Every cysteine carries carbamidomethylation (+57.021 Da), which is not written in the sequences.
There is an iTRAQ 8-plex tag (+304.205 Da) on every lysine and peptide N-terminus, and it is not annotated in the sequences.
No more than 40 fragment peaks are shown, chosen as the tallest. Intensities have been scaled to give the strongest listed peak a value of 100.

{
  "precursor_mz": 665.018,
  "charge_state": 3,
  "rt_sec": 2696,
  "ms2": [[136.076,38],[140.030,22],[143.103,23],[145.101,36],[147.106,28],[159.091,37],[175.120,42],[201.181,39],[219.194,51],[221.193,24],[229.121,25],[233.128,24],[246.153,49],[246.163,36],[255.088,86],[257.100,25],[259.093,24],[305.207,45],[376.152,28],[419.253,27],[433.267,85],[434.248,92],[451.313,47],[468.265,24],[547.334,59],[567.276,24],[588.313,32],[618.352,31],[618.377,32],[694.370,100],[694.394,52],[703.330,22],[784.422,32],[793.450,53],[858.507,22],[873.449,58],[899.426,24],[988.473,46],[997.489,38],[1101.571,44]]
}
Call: QFNVVLN[Deamidated]GLDNLDAR (prob. 99%)
PTMs: deamidation on N7
Theoretical neutral mass: 1992.0583 Da
Matched intensity: 31%
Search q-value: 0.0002
Measured neutral mass: 1992.032 Da
Residues whose order the peaks leave open: F2-N3, G8-L9, N11-D13
Marked peaks: {"y_1": 175.120, "y_2": 246.153, "y_5": 588.313, "y_6": 703.330, "y_8": 873.449, "y_9": 988.473, "y_10": 1101.571, "b_1": 433.267, "b_3": 694.394, "b_4": 793.450, "y_4-NH3 2+": 229.121}

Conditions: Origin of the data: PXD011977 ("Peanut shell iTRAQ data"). This sample is of Arachis hypogaea origin. The protease here was trypsin. The instrument was TripleTOF 5600.